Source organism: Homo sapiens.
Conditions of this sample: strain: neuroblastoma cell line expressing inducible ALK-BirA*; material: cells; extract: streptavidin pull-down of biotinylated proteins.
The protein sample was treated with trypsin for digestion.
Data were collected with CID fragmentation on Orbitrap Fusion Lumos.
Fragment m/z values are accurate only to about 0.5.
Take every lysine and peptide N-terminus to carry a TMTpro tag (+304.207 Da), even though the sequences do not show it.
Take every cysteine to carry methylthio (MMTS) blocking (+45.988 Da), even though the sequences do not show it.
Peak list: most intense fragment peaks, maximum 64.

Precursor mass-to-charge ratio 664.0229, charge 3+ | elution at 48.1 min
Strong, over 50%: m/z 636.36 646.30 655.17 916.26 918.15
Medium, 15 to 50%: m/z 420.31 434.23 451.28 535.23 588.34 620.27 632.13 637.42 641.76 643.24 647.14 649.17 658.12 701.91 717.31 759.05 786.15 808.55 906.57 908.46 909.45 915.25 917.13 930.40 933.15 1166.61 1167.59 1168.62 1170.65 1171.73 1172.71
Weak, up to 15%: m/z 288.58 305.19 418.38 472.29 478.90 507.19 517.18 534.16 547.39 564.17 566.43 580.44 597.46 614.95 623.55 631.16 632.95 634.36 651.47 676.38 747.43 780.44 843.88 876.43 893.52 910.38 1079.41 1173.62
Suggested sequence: DRLPAVTSEEGGVAER (0.99)
PTMs: only the fixed ones; Elemental formula: C77[13C]7H141N23[15N]2O30; Precursor error: +0.9 ppm; Matched intensity: 19%; Neutral mass: 1989.047 Da
Assigned peaks:
ion	m/z
y6	588.34
y7	717.31
y13(2+)	651.47
y15(2+)	786.15
b1	420.31
b2(2+)	288.58
b6(2+)	478.90
b10(2+)	701.91
b12(2+)	759.05
b13(2+)	808.55
b14(2+)	843.88
b15(2+)	908.46
parent-H2O(3+)	658.12